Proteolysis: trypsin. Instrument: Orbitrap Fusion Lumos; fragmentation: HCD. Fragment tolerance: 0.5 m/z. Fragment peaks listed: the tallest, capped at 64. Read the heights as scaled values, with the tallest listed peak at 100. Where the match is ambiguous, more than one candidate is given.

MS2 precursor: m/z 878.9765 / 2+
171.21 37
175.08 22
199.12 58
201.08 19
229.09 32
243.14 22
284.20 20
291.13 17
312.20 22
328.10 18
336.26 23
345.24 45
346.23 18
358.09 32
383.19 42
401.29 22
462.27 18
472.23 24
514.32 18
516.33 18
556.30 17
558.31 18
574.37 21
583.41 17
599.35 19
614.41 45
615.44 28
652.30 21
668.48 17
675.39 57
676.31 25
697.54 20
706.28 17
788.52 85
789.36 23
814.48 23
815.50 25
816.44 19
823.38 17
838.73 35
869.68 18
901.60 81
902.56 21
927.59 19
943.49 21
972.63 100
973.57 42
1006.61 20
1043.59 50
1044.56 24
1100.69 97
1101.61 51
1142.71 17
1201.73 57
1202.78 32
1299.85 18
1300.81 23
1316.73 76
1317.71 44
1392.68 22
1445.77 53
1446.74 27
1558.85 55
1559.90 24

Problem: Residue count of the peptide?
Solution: 17 residues in total.

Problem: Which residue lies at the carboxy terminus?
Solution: The residue is arginine (R).

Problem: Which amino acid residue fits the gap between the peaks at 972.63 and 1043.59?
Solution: The gap amounts to 70.96; the matching residue is alanine (A) at residue mass 71.04.

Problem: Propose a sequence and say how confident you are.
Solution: VVLEDTGAALLTNDAVR
Estimated confidence: 0.99
Next best: none close

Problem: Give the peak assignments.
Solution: y1 (175.08), y3 (345.24), y5 (574.37), y6 (675.39), y7 (788.52), y8 (901.60), y9 (972.63), y10 (1043.59), y11 (1100.69), y12 (1201.73), y13 (1316.73), y14 (1445.77), y15 (1558.85), b2 (199.12), b3 (312.20), b5 (556.30), a2 (171.21), a3 (284.20), y6 13C (676.31), y7 13C (789.36), y8 13C (902.56), y9 13C (973.57), y10 13C (1044.56), y11 13C (1101.61), y12 13C (1202.78), y13 13C (1317.71), y14 13C (1446.74), y15 13C (1559.90)

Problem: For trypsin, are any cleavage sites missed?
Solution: Missed cleavages: none.

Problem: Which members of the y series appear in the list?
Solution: y1, y3, y5, y6, y7, y8, y9, y10, y11, y12, y13, y14 and y15.